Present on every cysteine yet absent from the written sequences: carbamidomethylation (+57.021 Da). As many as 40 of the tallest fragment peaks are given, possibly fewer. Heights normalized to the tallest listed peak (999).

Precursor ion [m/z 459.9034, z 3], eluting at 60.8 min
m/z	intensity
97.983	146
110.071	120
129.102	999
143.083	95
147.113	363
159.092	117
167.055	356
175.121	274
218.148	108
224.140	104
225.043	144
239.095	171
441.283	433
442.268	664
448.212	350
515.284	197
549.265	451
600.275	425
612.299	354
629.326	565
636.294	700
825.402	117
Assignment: KLSGENISTSGER (confidence 0.99)
Mods: none; Monoisotopic mass: 1376.6896 Da; Cleavages seen: 6 of 12; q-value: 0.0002; Organism: Caenorhabditis elegans; Precursor neutral mass: 1376.688 Da; Order not fixed by the main ion series: K1-E5, S10-E12
Fragment annotation: 636.294 y(6), 629.326 b(6), 549.265 y(5), 612.299 b(6)-NH3, 448.212 y(4), 175.121 y(1), 515.284 b(5)

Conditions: The sample material stems from Caenorhabditis elegans. Experimental condition: material: whole animals, neuronal proteins labelled by TurboID; genotype: pkc-1(nj3) loss of function; pan-neuronal TurboID; time: young adult; extract: streptavidin-enriched proteins, total peptides. enzyme=trypsin. Peptides were fragmented with HCD and the spectra were recorded on Q Exactive HF.